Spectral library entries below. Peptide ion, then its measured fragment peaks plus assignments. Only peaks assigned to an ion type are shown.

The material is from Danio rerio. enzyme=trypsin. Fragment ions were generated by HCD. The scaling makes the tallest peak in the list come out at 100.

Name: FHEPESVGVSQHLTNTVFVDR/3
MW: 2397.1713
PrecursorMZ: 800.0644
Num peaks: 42
175.119 20 y1
199.108 4 EP-CO internal
227.103 7 EP internal
239.115 3 HE-CO internal
249.098 4 HE-H2O internal
257.140 19 a2
267.109 12 HE internal
285.135 100 b2
290.146 4 y2
314.135 6 PES internal
389.215 3 y3
396.167 5 b3-H2O
414.178 65 b3
536.283 9 y4
569.295 3 PESVGV internal
601.322 6 y10^2
635.351 4 y5
708.868 3 y12^2
709.370 4 y12^2 M+1
736.400 6 y6
751.048 4 y20^3
786.910 11 y14^2
836.448 4 y15^2
850.443 12 y7
879.961 7 y16^2
883.399 4 b8
944.485 3 y17^2
951.491 37 y8
984.005 5 y18-H2O^2
984.503 16 y18-NH3^2
993.011 43 y18^2
1048.526 9 y19-H2O^2
1049.028 15 y19-NH3^2
1057.531 8 y19^2
1064.577 25 y9
1179.548 3 b11-H2O
1197.556 3 b11
1201.636 21 y10
1329.692 6 y11
1399.707 3 y12-NH3
1416.727 18 y12
1572.813 11 y14
How sure: near certain, 99%

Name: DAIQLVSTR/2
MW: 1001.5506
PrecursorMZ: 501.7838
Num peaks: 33
157.134 3 AI-CO internal
158.093 3 y1-NH3
159.077 22 a2
175.120 12 y1
185.129 2 AI internal
187.072 27 b2
189.088 2 ST internal
214.156 5 IQ-CO internal
231.638 1 y4^2
242.151 21 IQ internal
259.141 3 y2-NH3
272.161 3 a3
276.168 4 y2
282.145 3 b3-H2O
300.156 15 b3
341.220 2 QLV internal
343.204 17 y6-H2O^2
346.173 5 y3-NH3
355.235 2 IQL internal
363.200 31 y3
410.205 1 b4-H2O
411.189 1 b4-NH3
428.215 7 b4
444.257 1 y4-H2O
462.268 48 y4
541.299 3 b5
557.341 1 y5-H2O
575.353 78 y5
685.401 7 y6-H2O
686.385 23 y6-NH3
703.412 100 y6
799.471 1 y7-NH3
816.496 15 y7
How sure: near certain, 99%